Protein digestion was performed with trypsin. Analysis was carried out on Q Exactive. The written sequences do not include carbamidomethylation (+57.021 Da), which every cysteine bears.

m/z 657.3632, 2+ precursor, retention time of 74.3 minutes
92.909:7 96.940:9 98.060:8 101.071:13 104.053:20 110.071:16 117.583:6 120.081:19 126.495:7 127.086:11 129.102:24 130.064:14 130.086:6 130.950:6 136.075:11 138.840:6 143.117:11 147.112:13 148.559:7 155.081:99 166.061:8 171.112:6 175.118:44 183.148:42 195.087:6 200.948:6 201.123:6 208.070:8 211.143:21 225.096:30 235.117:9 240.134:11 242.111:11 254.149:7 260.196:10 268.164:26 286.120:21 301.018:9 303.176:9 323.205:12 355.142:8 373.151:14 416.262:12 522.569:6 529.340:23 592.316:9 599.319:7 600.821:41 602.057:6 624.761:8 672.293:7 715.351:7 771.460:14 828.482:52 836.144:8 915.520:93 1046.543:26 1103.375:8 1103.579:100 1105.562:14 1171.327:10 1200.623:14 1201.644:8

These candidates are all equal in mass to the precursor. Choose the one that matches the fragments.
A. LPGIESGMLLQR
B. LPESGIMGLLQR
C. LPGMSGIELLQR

The peptide is LPGMSGIELLQR (C).

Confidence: high, 99%
Matched peaks: 1103.579 = y10; 155.081 = internal-PG; 915.520 = y8; 828.482 = y7; 175.118 = y1; 183.148 = a2; 600.821 = y11++; 268.164 = b3; 529.340 = y4; 211.143 = b2; 286.120 = internal-PGM; 104.053 = immonium M; 771.460 = y6; 373.151 = internal-PGMS; 1200.623 = y11; 101.071 = immonium Q; 416.262 = y3; 127.086 = internal-PG-CO; 143.117 = internal-GI-CO; 303.176 = y2; 592.316 = y11-NH3++; 171.112 = internal-GI